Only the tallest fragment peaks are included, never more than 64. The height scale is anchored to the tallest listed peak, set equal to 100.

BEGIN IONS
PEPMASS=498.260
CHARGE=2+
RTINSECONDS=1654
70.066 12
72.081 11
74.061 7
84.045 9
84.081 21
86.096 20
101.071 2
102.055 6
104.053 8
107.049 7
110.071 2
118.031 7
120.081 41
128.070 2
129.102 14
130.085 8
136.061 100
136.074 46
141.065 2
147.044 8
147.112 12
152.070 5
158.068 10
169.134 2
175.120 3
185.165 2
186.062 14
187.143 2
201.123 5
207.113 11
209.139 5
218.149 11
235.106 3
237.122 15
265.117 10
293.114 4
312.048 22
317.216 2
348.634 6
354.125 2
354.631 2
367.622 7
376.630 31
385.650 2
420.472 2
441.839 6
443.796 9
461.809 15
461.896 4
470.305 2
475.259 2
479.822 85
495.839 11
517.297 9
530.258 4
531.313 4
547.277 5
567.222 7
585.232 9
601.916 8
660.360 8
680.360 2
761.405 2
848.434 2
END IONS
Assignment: FSTIQQGSK (likely)
Neutral mass: 994.505 Da
Fragment annotation:
147.112 y1 +K
547.277 y5
660.360 y6 +I
761.405 y7 +T
848.434 y8 +S
235.106 b2 +FS
129.102 y1-H2O
130.085 y1-NH3
530.258 y5-NH3
207.113 a2
84.045 imm. Q-NH3
84.081 imm. K-NH3
86.096 imm. L/I
101.071 imm. Q
120.081 imm. F

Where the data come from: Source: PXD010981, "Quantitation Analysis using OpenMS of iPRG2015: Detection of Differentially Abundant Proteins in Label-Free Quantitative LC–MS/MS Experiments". The sample is from Saccharomyces cerevisiae. Experimental condition: strain: S288c (ATCC 204508); material: tryptic digest of whole cells with spiked-in protein digests; spike-in mixture: sample 1. Cleaved with trypsin. Instrument: Q Exactive (fragmentation by HCD).